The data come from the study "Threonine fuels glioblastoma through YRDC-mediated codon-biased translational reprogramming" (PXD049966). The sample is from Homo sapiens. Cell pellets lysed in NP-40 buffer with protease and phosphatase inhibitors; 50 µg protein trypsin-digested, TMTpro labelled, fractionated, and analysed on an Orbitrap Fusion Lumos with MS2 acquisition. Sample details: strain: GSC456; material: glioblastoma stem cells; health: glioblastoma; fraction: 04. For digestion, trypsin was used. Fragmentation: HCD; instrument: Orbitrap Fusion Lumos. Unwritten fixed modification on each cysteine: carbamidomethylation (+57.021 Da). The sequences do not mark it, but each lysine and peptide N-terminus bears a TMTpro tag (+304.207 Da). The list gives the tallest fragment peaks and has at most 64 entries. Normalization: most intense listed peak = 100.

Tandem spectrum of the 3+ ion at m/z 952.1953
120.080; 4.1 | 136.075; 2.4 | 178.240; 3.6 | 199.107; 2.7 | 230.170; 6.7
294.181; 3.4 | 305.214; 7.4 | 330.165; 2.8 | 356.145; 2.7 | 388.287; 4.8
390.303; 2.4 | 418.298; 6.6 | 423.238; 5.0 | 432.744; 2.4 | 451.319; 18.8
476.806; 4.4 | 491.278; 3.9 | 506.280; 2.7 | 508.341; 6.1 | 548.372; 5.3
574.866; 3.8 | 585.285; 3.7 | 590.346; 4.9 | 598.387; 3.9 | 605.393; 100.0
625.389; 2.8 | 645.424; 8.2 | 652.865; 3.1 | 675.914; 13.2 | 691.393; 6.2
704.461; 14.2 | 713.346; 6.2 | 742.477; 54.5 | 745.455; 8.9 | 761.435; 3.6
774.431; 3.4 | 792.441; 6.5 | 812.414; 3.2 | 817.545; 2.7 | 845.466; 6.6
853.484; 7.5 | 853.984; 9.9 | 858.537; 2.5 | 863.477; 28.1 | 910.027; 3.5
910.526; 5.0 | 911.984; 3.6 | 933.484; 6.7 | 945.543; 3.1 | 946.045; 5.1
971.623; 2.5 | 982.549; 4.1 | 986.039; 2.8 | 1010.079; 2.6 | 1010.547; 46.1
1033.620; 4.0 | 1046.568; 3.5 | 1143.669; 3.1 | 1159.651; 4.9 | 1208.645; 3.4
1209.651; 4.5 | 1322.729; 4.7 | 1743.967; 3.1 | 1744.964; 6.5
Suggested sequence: ADVTTAFPTLGTDQVSELVPGK (prob. 99%)
Error: +0.7 ppm | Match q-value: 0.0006 | Protein match: Eukaryotic translation initiation factor 2D (EIF2D, P41214) | Protein positions: 24-45 | Order taken from the database: A1-D2, P8-T9, L10-V15, S16-E17
Peak assignments:
120.080; 4.1 <immonium F> | 136.075; 2.4 <?> | 178.240; 3.6 <?> | 199.107; 2.7 <int(PT)> | 230.170; 6.7 <?>
294.181; 3.4 <?> | 305.214; 7.4 <intact tag> | 330.165; 2.8 <int(SEL)> | 356.145; 2.7 <?> | 388.287; 4.8 <?>
390.303; 2.4 <?> | 418.298; 6.6 <?> | 423.238; 5.0 <?> | 432.744; 2.4 <?> | 451.319; 18.8 <y1>
476.806; 4.4 <?> | 491.278; 3.9 <b2> | 506.280; 2.7 <?> | 508.341; 6.1 <y2> | 548.372; 5.3 <?>
574.866; 3.8 <?> | 585.285; 3.7 <int(PTLGTD)> | 590.346; 4.9 <b3> | 598.387; 3.9 <?> | 605.393; 100.0 <y3>
625.389; 2.8 <?> | 645.424; 8.2 <?> | 652.865; 3.1 <?> | 675.914; 13.2 <?> | 691.393; 6.2 <b4>
704.461; 14.2 <y4> | 713.346; 6.2 <?> | 742.477; 54.5 <?> | 745.455; 8.9 <?> | 761.435; 3.6 <?>
774.431; 3.4 <b5-H2O> | 792.441; 6.5 <b5> | 812.414; 3.2 <?> | 817.545; 2.7 <y5> | 845.466; 6.6 <b6-H2O>
853.484; 7.5 <?> | 853.984; 9.9 <?> | 858.537; 2.5 <?> | 863.477; 28.1 <b6> | 910.027; 3.5 <?>
910.526; 5.0 <?> | 911.984; 3.6 <?> | 933.484; 6.7 <?> | 945.543; 3.1 <?> | 946.045; 5.1 <?>
971.623; 2.5 <?> | 982.549; 4.1 <a7> | 986.039; 2.8 <?> | 1010.079; 2.6 <?> | 1010.547; 46.1 <b7>
1033.620; 4.0 <y7> | 1046.568; 3.5 <?> | 1143.669; 3.1 <?> | 1159.651; 4.9 <?> | 1208.645; 3.4 <b9>
1209.651; 4.5 <b9 13C> | 1322.729; 4.7 <?> | 1743.967; 3.1 <?> | 1744.964; 6.5 <?>